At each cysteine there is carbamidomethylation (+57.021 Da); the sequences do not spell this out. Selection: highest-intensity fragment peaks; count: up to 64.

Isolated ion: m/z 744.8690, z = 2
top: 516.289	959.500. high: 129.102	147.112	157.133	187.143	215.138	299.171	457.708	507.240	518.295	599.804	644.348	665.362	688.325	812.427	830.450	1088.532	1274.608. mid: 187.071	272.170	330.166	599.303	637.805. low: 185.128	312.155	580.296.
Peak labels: 129.10 = y(1)-H2O | 147.11 = y(1) | 187.07 = int(DA) | 187.14 = a(2) | 215.14 = b(2) | 312.16 = b(3)-H2O | 330.17 = b(3) | 518.30 = y(4) | 580.30 = y(9) 2+ | 637.81 = y(10) 2+ | 665.36 = y(5) | 688.33 = y(11) 2+ | 812.43 = y(6) | 959.50 = y(7) | 1088.53 = y(8) | 1274.61 = y(10)
Possible sequences:
#1 LTDAEFFFKQDK	secure, 99%
Calculated monoisotopic mass: 1487.7296 Da
Share of listed intensity explained: 62%
Source protein: Glycine--tRNA ligase beta subunit (glyS, Q88RR9)
Protein positions: 322-333

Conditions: Taxon: Pseudomonas putida KT2440. Sample details: strain: PaW85 (KT2440 isogenic); material: whole cells; genotype: wild type; medium: M9 glucose + casamino acids; time: mid-log phase. The digestion used trypsin. Data acquired on LTQ Orbitrap XL.